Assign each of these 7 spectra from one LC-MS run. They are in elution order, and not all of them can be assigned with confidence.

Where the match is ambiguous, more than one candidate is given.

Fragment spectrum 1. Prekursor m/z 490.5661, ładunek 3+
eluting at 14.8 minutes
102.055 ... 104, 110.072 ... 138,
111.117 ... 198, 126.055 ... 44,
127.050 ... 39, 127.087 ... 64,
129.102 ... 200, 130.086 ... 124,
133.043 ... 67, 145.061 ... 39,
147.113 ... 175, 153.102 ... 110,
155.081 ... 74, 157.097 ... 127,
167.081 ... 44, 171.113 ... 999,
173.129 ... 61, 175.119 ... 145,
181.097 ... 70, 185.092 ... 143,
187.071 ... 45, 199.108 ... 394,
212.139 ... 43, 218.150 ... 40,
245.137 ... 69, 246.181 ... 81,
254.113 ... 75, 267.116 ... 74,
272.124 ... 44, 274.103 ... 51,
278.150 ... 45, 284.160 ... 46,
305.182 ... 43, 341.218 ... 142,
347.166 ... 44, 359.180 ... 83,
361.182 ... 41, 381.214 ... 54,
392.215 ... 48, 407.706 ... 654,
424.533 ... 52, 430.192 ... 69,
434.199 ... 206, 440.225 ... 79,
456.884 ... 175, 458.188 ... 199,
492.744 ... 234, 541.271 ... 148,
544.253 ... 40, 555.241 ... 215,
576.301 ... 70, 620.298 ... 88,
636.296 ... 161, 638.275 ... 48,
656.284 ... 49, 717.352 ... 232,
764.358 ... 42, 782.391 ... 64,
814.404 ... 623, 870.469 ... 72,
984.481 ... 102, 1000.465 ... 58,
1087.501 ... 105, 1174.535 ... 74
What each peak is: {"102.055": "immonium E", "127.050": "internal SG-H2O", "145.061": "internal SG", "157.097": "internal PS-CO", "167.081": "internal PS-H2O", "171.113": "a2", "175.119": "y1", "181.097": "b2-H2O", "185.092": "internal PS", "187.071": "internal GE", "199.108": "b2", "254.113": "internal PSS-H2O", "272.124": "internal PSS", "274.103": "internal SGE", "278.150": "b3-H2O", "284.160": "internal PK[+58.0055]", "347.166": "y3", "359.180": "y6++", "381.214": "internal PPK[+58.0055]", "407.706": "y7++", "424.533": "y12+++", "434.199": "y4", "456.884": "y13+++", "458.188": "internal PSSGE", "544.253": "y10++", "555.241": "internal PPSSGE", "620.298": "y5", "636.296": "y12++", "638.275": "b7-H2O", "656.284": "b7", "717.352": "y6", "814.404": "y7", "1000.465": "y9", "1087.501": "y10", "1174.535": "y11"}
Leading candidate: TPPSSGEPPK[+58.0055]SGDR
Est. probability: 75%
Not ruled out: -

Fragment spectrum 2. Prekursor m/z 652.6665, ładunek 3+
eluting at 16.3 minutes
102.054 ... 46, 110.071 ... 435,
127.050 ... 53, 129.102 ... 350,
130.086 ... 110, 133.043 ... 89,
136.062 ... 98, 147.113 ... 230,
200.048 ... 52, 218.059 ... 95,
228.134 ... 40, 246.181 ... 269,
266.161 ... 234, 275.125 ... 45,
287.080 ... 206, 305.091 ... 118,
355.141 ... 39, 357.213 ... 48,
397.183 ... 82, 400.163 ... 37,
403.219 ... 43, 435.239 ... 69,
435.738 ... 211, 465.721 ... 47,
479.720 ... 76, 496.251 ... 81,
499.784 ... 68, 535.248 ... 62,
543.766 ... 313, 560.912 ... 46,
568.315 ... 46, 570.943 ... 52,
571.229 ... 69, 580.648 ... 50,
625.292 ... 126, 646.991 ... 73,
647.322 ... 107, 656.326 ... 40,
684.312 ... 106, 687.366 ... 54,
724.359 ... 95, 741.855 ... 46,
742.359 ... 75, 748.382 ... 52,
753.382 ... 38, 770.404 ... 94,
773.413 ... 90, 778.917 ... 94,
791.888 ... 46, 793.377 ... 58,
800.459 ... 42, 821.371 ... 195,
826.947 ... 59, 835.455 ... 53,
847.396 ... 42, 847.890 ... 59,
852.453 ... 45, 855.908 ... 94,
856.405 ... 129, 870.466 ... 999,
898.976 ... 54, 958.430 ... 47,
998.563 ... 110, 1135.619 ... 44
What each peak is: {"102.054": "immonium E", "110.071": "immonium H", "127.050": "internal GS[-18.0106]", "129.102": "y1-H2O", "130.086": "y1-NH3", "133.043": "a1", "147.113": "y1", "200.048": "b2-H2O", "218.059": "b2", "228.134": "internal NI", "246.181": "y2", "266.161": "internal HK", "275.125": "internal HH", "287.080": "b3", "357.213": "y3-H2O", "397.183": "internal PGGGQ", "400.163": "b4", "403.219": "internal HHK", "435.738": "y9++", "479.720": "b9++", "496.251": "internal PGGGQV", "499.784": "y10++", "535.248": "b10-NH3++", "543.766": "b10++", "568.315": "y11++", "571.229": "b6", "646.991": "prec-NH3+++", "647.322": "prec-NH3+++ 13C", "684.312": "b7", "741.855": "b15++", "742.359": "b15++ 13C", "770.404": "y15-NH3++", "773.413": "y8", "778.917": "y15++", "793.377": "a8", "821.371": "b8", "826.947": "y16-NH3++", "835.455": "y16++", "847.396": "b17-NH3++", "852.453": "y9-H2O", "855.908": "b17++", "856.405": "b17++ 13C", "870.466": "y9", "958.430": "b9", "998.563": "y10", "1135.619": "y11"}
Leading candidate: C[+57.0215]GS[-18.0106]LGNIHHKPGGGQVEVK
Est. probability: 80%
Not ruled out: -

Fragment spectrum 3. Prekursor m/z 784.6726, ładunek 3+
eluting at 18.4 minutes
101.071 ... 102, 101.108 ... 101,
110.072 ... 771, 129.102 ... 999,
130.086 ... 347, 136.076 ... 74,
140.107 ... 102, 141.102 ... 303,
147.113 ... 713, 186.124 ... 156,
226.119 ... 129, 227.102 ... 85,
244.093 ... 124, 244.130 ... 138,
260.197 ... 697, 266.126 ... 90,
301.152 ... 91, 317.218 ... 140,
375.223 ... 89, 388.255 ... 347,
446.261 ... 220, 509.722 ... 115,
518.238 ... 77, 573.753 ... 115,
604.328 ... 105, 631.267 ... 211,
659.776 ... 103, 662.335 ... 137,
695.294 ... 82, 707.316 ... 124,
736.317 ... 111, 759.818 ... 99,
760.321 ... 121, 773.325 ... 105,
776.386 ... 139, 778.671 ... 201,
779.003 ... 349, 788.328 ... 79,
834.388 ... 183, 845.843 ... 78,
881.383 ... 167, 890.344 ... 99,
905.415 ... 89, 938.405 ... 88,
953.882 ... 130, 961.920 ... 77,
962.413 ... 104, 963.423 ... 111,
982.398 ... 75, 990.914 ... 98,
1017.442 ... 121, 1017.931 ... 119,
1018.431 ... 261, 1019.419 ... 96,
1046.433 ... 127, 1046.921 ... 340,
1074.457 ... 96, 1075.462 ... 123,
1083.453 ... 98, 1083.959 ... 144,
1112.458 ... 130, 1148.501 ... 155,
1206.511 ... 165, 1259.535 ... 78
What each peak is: no assignments
Leading candidate: unidentified

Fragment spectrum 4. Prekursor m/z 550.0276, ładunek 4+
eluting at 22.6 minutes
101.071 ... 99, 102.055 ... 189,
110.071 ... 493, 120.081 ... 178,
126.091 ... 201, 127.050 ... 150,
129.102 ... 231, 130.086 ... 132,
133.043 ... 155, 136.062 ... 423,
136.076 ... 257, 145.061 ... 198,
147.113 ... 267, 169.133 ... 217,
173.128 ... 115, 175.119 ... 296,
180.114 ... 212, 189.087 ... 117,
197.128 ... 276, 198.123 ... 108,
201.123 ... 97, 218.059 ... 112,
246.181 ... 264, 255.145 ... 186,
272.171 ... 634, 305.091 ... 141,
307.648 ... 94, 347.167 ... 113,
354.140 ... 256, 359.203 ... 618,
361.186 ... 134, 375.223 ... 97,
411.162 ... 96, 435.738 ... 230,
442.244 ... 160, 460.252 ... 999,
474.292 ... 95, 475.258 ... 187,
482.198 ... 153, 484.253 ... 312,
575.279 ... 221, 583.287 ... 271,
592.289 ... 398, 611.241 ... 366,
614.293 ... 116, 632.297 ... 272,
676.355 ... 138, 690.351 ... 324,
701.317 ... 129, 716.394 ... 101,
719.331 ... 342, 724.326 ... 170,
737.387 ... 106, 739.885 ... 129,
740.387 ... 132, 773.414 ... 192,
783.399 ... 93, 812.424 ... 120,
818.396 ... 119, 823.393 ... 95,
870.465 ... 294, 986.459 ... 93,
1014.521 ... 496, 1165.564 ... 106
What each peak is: {"102.055": "immonium E", "110.071": "immonium H", "127.050": "internal SG-H2O", "136.076": "immonium Y", "145.061": "internal SG", "169.133": "internal PV-CO", "175.119": "y1", "180.114": "internal KS[-18.0106]-H2O", "189.087": "a2", "197.128": "internal PV", "198.123": "internal KS[-18.0106]", "255.145": "y2-NH3", "272.171": "y2", "307.648": "y6-H2O++", "354.140": "b3", "359.203": "y3", "361.186": "internal YKS[-18.0106]", "411.162": "b4", "442.244": "y4-H2O", "460.252": "y4", "482.198": "b5", "575.279": "y5", "583.287": "b11-H2O++", "592.289": "b11++", "611.241": "b6", "614.293": "y6-H2O", "632.297": "y6", "690.351": "b13++", "701.317": "y7-H2O", "719.331": "y7", "724.326": "b7", "737.387": "y14++", "739.885": "b14++", "740.387": "b14++ 13C", "783.399": "b15++", "818.396": "y8", "823.393": "b8", "986.459": "b9", "1014.521": "y10", "1165.564": "b11-H2O"}
Leading candidate: TDHGAEIVYKS[-18.0106]PVVSGDTSPR
Est. probability: 90%
Not ruled out: -
Chemical formula: C95H149N27O33 | Precursor error: +0.1 ppm | Explained intensity: 70% | Backbone bonds with an ion: 16 of 20 | Species: Homo sapiens | Order taken from the database: T1-H3, K10-S11, P12-V13

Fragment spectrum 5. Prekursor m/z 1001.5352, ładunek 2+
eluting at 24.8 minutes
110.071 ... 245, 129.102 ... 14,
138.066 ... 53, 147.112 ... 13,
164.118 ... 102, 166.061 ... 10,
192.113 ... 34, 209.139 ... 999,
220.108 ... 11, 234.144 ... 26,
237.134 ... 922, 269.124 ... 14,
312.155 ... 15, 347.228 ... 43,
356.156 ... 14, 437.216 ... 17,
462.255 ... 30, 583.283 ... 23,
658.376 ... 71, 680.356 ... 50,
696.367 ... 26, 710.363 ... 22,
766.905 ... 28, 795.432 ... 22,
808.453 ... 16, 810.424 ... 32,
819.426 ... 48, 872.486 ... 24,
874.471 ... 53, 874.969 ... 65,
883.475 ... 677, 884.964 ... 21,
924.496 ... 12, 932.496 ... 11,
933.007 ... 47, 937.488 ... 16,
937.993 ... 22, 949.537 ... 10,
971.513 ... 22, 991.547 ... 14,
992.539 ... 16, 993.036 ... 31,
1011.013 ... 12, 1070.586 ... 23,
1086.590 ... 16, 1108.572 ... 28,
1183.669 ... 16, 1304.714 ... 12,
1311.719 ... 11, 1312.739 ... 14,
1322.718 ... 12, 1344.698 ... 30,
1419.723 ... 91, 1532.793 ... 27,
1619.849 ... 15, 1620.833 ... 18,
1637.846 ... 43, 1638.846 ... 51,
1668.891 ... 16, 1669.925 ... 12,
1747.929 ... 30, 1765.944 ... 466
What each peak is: {"110.071": "immonium H", "129.102": "y1-H2O", "147.112": "y1", "209.139": "a2", "234.144": "y2", "237.134": "b2", "269.124": "internal PGGG", "347.228": "y3", "356.156": "internal PGGGS", "680.356": "y6", "808.453": "y7", "874.471": "y17-H2O++", "874.969": "y17-NH3++", "883.475": "y17++", "884.964": "b17++", "924.496": "y18-NH3++", "932.496": "b10", "933.007": "y18++", "971.513": "y8", "992.539": "prec-H2O++", "993.036": "prec-H2O++ 13C", "1070.586": "y9", "1183.669": "y10", "1304.714": "b13-H2O", "1311.719": "y11", "1322.718": "b13", "1637.846": "b16-H2O", "1638.846": "b16-H2O 13C", "1668.891": "y16", "1747.929": "y17-H2O", "1765.944": "y17"}
Leading candidate: HVPGGGSVQIVYKPVDLSK plus a sodium ion in place of a proton (+21.982 Da), site not determined
Est. probability: 90%
Not ruled out: -
Species: Homo sapiens

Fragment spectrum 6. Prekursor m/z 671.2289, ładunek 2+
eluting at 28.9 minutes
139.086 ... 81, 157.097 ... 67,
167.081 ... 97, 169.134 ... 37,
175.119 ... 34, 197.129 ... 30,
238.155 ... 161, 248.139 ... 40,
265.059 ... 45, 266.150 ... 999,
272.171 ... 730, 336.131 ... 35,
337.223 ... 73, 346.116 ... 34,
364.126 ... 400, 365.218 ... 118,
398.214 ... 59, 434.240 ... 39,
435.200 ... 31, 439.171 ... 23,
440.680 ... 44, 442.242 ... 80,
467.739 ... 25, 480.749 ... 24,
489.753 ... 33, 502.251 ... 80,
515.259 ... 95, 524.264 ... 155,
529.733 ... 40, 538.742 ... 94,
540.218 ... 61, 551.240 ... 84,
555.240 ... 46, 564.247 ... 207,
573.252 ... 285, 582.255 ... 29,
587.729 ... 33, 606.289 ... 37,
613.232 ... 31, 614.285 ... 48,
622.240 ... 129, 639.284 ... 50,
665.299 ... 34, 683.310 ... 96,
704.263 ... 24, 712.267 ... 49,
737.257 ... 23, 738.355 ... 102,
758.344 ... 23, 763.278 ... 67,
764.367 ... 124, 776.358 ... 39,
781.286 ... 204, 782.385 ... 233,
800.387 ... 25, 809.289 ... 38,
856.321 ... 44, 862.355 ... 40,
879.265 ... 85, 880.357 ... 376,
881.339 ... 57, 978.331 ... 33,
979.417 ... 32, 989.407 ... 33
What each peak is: {"167.081": "b2-H3PO4", "169.134": "internal PV-CO", "175.119": "y1", "197.129": "internal PV", "265.059": "b2", "266.150": "b3-H3PO4", "272.171": "y2", "336.131": "a3", "346.116": "b3-H2O", "364.126": "b3", "365.218": "b4-H3PO4", "439.171": "y3", "440.680": "y8-H3PO4++", "442.242": "y4-H3PO4", "538.742": "y10-H3PO4++", "540.218": "y4", "587.729": "y10++", "614.285": "y6-H3PO4", "622.240": "prec-H3PO4++", "704.263": "b7-H3PO4", "712.267": "y6", "781.286": "y7-H3PO4", "879.265": "y7", "880.357": "y8-H3PO4", "978.331": "y8", "979.417": "y9-H3PO4"}
Leading candidate: S[+79.9663]PVVS[+79.9663]GDTS[+79.9663]PR
Est. probability: 98%
Not ruled out: -
Chemical formula: C45H79N14O27P3 | Precursor error: -1.5 ppm | Explained intensity: 58% | Backbone bonds with an ion: 9 of 10 | Species: Homo sapiens | Order taken from the database: G6-D7

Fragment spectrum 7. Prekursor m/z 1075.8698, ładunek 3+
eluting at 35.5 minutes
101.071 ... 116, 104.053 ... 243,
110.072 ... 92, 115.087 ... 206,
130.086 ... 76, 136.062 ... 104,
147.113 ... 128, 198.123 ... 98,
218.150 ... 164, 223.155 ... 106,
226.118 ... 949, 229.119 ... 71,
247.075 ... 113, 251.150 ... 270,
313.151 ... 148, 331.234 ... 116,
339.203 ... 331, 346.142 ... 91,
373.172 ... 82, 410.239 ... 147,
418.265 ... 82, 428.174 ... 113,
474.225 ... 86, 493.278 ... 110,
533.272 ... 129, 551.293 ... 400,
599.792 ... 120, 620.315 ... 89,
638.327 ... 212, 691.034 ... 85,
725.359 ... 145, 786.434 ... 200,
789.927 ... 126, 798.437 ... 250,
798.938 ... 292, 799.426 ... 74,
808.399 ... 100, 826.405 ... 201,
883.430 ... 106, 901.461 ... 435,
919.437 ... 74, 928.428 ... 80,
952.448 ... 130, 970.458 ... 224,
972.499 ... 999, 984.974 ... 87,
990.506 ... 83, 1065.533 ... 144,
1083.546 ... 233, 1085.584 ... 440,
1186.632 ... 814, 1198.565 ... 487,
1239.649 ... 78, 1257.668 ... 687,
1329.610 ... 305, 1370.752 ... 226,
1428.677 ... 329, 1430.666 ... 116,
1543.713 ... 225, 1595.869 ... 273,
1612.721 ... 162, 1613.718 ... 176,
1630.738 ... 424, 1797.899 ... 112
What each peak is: {"101.071": "immonium Q", "104.053": "immonium M", "110.072": "immonium H", "130.086": "y1-NH3", "147.113": "y1", "198.123": "internal PQ-CO", "218.150": "y2", "223.155": "a2", "226.118": "internal PQ", "229.119": "internal ID", "247.075": "internal DM", "251.150": "b2", "313.151": "internal SPQ", "331.234": "y3", "339.203": "internal PQL", "346.142": "internal DMV", "373.172": "internal GSID", "410.239": "internal PQLA", "418.265": "y4", "428.174": "internal DSPQ", "533.272": "b11-H2O++", "551.293": "b5", "599.792": "b12++", "620.315": "b6-H2O", "638.327": "b6", "725.359": "b7", "786.434": "y8", "789.927": "y16-NH3++", "798.437": "y16++", "798.938": "y16++ 13C", "808.399": "b8-H2O", "826.405": "b8", "883.430": "b9", "901.461": "y9", "928.428": "b18++", "952.448": "b10-H2O", "970.458": "b10", "972.499": "y10", "984.974": "b19++", "1065.533": "b11-H2O", "1083.546": "b11", "1085.584": "y11", "1186.632": "y12", "1198.565": "b12", "1239.649": "y13-H2O", "1257.668": "y13", "1329.610": "b13", "1370.752": "y14", "1428.677": "b14", "1543.713": "b15", "1595.869": "y16", "1612.721": "b16-H2O", "1613.718": "b16-NH3", "1630.738": "b16"}
Leading candidate: HLSNVSSTGSIDMVDSPQLATLADEVS[-18.0106]ASLAK
Est. probability: 40%
Not ruled out: HLSNVSSTGSIDMVDSPQLATLADE[-18.0106]VSASLAK 40%; HLSNVSSTGSIDMVDSPQLATLAD[-18.0106]EVSASLAK 5%
The doubt is over which residue is modified.
Species: Homo sapiens

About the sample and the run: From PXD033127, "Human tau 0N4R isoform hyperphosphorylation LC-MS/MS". Sampled organism(s): Homo sapiens. Sample details: material: recombinant tau 0N4R protein; genotype: wild type tau; treatment: PKA then GSK-3beta phosphorylation. Digestion protease: trypsin. The instrument in this experiment was Q Exactive.